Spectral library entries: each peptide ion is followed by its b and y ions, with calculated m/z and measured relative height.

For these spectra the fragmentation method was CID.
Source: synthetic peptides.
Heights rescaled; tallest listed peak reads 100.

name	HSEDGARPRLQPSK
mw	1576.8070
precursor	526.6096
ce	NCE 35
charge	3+
# mz	Abundance	label
225.098	7	b2
331.198	3	y3
354.141	1	b3
377.167	3	b7^2+
469.168	31	b4
491.301	28	y8^2+
503.744	3	b9^2+
555.331	100	y10^2+
597.226	3	b6
612.844	15	y11^2+
624.316	6	b11^2+
672.842	1	b12^2+
677.365	30	y12^2+
716.358	18	b13^2+
720.881	91	y13^2+
825.494	4	y7

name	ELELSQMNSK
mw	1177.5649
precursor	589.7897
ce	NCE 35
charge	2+
# mz	Abundance	label
234.145	8	y2
243.134	9	b2
304.147	1	y5^2+
348.188	18	y3
372.177	8	b3
404.205	3	y7^2+
468.726	12	y8^2+
479.228	31	y4
485.261	5	b4
525.268	3	y9^2+
572.293	59	b5
607.287	30	y5
694.319	100	y6
700.351	3	b6
807.403	36	y7
831.392	4	b7
936.445	21	y8
945.435	3	b8
1032.467	2	b9

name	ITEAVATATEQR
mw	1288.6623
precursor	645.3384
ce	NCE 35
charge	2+
# mz	Abundance	label
215.139	3	b2
303.178	11	y2
344.182	3	b3
415.219	15	b4
432.220	23	y3
514.287	35	b5
533.268	59	y4
538.273	7	y10^2+
585.324	28	b6
588.796	5	y11^2+
604.305	43	y5
686.372	11	b7
705.353	59	y6
757.409	23	b8
776.390	100	y7
858.457	10	b9
875.458	24	y8
946.495	10	y9
987.499	5	b10
1075.538	9	y10
1115.558	4	b11

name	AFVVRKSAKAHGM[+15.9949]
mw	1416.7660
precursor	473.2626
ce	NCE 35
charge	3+
# mz	Abundance	label
166.053	2	y1
219.113	15	b2
223.075	4	y2
318.181	3	b3
359.171	8	y7^2+
360.134	3	y3
394.742	9	b7^2+
423.219	1	y8^2+
430.261	3	b8^2+
431.171	4	y4
494.309	4	b9^2+
501.269	4	y9^2+
529.827	1	b10^2+
550.803	29	y10^2+
559.266	5	y5
573.351	1	b5
598.357	20	b11^2+
600.338	100	y11^2+
626.867	12	b12^2+
630.303	6	y6
673.872	17	y12^2+
701.446	6	b6
717.335	4	y7

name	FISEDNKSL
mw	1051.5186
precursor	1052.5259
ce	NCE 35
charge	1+
# mz	Abundance	label
347.229	3	y3
461.272	14	y4
477.234	3	b4
576.299	17	y5
592.261	19	b5
705.341	9	y6
706.304	22	b6
792.373	42	y7
834.399	57	b7
921.431	100	b8